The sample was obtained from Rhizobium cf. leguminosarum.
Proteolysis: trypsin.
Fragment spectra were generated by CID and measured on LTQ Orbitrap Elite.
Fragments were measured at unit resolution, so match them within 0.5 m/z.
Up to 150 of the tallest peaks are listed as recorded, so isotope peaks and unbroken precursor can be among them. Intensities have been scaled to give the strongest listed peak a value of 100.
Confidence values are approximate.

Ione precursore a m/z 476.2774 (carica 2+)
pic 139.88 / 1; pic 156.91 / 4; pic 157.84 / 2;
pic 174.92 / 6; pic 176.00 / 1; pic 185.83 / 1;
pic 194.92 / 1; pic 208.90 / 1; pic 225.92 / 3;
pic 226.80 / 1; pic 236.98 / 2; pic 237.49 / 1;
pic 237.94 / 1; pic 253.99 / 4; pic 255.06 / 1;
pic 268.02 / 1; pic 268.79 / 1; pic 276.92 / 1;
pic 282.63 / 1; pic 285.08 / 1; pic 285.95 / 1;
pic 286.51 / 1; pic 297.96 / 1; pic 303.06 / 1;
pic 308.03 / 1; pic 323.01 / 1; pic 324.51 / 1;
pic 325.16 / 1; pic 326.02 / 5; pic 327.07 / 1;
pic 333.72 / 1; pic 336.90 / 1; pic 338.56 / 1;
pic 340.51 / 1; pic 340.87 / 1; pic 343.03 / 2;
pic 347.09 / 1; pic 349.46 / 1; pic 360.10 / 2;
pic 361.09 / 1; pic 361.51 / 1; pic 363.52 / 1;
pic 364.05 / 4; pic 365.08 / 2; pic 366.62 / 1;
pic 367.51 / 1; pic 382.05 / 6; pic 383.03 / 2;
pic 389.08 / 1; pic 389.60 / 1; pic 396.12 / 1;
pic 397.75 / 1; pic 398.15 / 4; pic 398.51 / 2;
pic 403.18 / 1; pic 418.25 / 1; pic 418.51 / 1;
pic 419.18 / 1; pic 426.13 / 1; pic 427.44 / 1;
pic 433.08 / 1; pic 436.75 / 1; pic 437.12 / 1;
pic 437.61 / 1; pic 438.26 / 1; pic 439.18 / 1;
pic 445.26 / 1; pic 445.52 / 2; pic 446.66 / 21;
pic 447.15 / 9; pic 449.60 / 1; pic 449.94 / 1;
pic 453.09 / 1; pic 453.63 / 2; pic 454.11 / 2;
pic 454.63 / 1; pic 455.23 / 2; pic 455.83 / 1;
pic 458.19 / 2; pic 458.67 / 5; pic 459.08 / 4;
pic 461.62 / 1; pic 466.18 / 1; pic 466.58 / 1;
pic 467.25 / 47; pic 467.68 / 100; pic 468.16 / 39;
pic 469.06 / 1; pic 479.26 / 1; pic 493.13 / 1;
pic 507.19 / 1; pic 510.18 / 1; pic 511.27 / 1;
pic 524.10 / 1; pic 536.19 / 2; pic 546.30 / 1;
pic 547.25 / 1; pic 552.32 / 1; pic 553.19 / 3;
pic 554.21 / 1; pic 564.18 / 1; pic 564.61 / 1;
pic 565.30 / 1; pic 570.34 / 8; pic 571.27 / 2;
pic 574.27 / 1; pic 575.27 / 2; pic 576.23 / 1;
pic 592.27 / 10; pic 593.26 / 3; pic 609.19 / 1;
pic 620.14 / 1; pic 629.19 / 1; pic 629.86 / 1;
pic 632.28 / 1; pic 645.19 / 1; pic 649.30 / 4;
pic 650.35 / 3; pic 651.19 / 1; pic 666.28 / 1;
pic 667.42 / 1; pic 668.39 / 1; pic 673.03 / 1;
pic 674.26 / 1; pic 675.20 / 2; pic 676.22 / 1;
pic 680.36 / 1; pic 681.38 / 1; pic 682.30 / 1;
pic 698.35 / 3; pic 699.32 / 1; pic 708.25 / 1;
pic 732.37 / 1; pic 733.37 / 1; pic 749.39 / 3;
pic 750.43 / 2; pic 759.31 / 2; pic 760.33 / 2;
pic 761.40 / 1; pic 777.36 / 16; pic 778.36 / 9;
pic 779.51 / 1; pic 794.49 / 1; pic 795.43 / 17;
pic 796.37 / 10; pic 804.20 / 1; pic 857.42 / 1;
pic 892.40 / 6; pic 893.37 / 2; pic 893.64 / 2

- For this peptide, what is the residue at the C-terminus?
  The residue is arginine (R).

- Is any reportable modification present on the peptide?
  No modification to report.

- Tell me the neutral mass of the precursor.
  The value is 950.540 Da, the product of (m/z − 1.00728) and 2.

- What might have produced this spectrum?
  RPQPLGQR
Certainty: high, 99%
Other possibilities: nothing close

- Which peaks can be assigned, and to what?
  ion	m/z
y1	174.92
y5	570.34
y6	698.35
y7	795.43
y7²⁺	398.15
b2	253.99
b3	382.05
b5	592.27
b6	649.30
b7	777.36
y3-NH3	343.03
y4-H2O	455.23
y5-NH3	553.19
b3-H2O	364.05
b7-NH3	760.33
a7	749.39
prec-H2O²⁺	467.68
b3 M+1	383.03
y5-NH3 M+1	554.21
y5 M+1	571.27
b5 M+1	593.26
y6 M+1	699.32
b7-NH3 M+1	761.40
b7 M+1	778.36
y7 M+1	796.37